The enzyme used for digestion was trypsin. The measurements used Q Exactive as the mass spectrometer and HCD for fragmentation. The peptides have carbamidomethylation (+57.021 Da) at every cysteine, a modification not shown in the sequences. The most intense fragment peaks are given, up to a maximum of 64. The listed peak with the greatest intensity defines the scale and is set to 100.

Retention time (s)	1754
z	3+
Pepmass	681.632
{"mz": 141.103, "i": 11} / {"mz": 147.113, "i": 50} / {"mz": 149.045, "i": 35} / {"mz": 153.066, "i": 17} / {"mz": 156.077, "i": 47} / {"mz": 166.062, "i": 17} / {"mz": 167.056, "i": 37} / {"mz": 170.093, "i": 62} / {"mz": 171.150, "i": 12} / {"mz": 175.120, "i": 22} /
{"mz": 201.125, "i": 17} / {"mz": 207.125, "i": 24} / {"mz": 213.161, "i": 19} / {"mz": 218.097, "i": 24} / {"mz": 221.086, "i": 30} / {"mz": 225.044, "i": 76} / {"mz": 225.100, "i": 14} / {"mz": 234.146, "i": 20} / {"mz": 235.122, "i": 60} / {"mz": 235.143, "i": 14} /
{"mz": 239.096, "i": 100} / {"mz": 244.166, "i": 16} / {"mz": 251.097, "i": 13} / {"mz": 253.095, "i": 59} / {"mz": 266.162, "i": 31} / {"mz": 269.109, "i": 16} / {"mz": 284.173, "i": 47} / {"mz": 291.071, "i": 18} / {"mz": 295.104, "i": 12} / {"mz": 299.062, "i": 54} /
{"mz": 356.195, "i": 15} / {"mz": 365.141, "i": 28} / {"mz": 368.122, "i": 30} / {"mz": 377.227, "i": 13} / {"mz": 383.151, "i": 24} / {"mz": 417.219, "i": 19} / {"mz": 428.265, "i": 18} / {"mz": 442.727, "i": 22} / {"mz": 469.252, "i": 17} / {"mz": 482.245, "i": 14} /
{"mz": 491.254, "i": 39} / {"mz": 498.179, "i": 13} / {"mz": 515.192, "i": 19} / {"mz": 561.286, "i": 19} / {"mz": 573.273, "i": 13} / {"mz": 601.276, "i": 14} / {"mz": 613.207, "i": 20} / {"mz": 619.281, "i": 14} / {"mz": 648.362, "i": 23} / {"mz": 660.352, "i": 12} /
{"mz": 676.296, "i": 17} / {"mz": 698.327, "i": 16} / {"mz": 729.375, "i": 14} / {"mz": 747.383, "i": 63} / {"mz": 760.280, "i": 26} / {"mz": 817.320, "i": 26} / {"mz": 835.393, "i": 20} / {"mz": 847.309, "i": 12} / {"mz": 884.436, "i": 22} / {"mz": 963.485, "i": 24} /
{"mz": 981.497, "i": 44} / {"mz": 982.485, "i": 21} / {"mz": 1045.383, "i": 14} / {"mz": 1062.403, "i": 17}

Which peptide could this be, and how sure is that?
NMHDDFSTNPHSVNYHK
P(correct): 0.99

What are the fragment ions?
ion	m/z
y1	147.11
a2	218.10
y2-H2O	266.16
y2	284.17
b3-H2O	365.14
int(HDD)	368.12
b3	383.15
y7²⁺	442.73
y8-H2O²⁺	482.25
y8²⁺	491.25
b4	498.18
int(HDDF)	515.19
y4	561.29
b5	613.21
y5	660.35
int(PHSVNY)	698.33
y6-H2O	729.38
y6	747.38
b6	760.28
b7	847.31
y7	884.44
y8-H2O	963.49
y8	981.50
b9-NH3	1045.38
b9	1062.40

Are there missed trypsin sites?
None were missed.

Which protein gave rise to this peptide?
Nitrite oxidoreductase subunit C (nrxC, Q1PZD4, Kuenenia stuttgartiensis), residues 190 to 206; it is shared, with other genes numbering 1.

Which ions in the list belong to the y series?
y1, y2, y4, y5, y6, y7 and y8.

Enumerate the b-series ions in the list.
b3, b4, b5, b6, b7 and b9.